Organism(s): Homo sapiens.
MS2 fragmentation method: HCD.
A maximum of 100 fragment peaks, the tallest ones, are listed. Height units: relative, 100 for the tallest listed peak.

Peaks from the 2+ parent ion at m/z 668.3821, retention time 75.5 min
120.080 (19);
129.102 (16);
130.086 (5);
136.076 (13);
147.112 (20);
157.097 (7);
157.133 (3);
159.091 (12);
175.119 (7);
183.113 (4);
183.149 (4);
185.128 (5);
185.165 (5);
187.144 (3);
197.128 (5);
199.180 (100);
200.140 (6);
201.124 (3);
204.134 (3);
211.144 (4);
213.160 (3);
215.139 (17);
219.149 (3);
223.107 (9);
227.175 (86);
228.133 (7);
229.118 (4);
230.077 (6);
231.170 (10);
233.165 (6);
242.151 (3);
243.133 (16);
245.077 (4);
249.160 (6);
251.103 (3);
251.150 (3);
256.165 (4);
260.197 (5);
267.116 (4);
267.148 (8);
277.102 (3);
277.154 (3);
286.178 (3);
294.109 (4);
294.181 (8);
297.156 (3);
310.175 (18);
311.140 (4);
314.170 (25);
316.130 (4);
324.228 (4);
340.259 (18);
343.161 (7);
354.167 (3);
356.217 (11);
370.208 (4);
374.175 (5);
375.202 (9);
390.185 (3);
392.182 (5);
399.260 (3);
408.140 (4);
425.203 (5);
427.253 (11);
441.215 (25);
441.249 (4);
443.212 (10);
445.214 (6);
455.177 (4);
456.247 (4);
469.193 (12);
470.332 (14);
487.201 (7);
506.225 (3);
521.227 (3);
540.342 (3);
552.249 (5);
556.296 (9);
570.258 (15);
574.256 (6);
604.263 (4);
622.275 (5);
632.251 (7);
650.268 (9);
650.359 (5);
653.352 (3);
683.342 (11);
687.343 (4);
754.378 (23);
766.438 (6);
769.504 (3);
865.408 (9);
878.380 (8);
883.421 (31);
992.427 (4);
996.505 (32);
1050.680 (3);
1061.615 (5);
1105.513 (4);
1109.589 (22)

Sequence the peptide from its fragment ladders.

The precursor sits at m/z 668.3821 with charge 2+, so the neutral mass is 1334.750 Da.

With water plus a proton (19.018) as the starting point, the y ladder from the C-terminus reads:
y1 147.112: +128.094 = K
y2 310.175: +163.063 = Y
y3 441.215: +131.040 = M
y4 570.258: +129.043 = E
y5 683.342: +113.084 = L/I
y6 754.378: +71.036 = A
y7 883.421: +129.043 = E
y8 996.505: +113.084 = L/I
y9 1109.589: +113.084 = L/I
Final y -> MH+: 226.17 = tentatively L/I + L/I

Reading the b ions from the N-terminus, with a proton (1.007) as the start:
b2 227.175: +226.168 = tentatively L/I + L/I
b3 340.259: +113.084 = L/I

Result: (226.168 Da)LLEALEMYK, incomplete where a mass is shown. L is written for L/I.

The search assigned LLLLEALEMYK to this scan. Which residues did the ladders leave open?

LL weighs 226.168, for the gap of 226.168.
The peptide's calculated mass is 1334.752 Da.

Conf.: 0.99
Annotated peaks:
y1-18: 129.102
y1-17: 130.086
imm Y: 136.076
y1: 147.112
internal AL-28: 157.133
internal AL: 185.128
a2: 199.180
internal LE-28: 215.139
b2: 227.175
internal LE: 243.133
y2: 310.175
internal LEA: 314.170
b3: 340.259
internal LLE: 356.217
internal LEM: 374.175
internal LLEA: 427.253
y3: 441.215
internal EALE: 443.212
internal ALEM: 445.214
y4-18: 552.249
y4: 570.258
y5: 683.342
y6: 754.378
y7-18: 865.408
y7: 883.421
y8: 996.505
y9: 1109.589